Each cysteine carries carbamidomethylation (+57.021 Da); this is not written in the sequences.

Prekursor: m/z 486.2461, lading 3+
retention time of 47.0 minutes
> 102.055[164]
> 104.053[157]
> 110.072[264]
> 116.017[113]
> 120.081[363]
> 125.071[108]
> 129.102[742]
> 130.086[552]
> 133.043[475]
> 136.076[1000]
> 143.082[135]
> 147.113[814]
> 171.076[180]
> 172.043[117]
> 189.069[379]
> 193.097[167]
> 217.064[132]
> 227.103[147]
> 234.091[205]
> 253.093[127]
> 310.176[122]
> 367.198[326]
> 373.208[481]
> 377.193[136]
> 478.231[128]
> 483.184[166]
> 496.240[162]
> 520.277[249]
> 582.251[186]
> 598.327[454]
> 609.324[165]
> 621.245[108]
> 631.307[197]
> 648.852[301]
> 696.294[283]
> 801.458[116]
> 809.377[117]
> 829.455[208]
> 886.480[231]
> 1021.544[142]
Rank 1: CTGYRPILEGYK (confidence 99%)
Modified residues: only the fixed ones | Molecular formula: C65H101N17O19S | Monoisotopic mass: 1455.7180 Da | Error: -1.1 ppm | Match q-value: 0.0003 | Neutral mass: 1455.716 Da | Order not shown by the fragments: G3-I7
Annotated peaks:
| m/z | ion |
|---|---|
| 147.113 | y1 +K |
| 310.176 | y2 +Y |
| 367.198 | y3 +G |
| 496.240 | y4 +E |
| 609.324 | y5 +L |
| 598.327 | y10(2+) |
| 648.852 | y11(2+) +T |
| 129.102 | y1-18 |
| 130.086 | y1-17 |
| 478.231 | y4-18 |
| 801.458 | y7-18 |
| 621.245 | b5-17 |
| 133.043 | a1 |
| 234.091 | a2 |
| 377.193 | internal GYR |
| 102.055 | imm(E) |
| 136.076 | imm(Y) |

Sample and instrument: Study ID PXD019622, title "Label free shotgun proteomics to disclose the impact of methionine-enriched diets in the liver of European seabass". Species: Dicentrarchus labrax. Recorded for this sample: material: liver; time: 85 days of feeding. Enzyme used for proteolysis: trypsin. Which instrument? Q Exactive.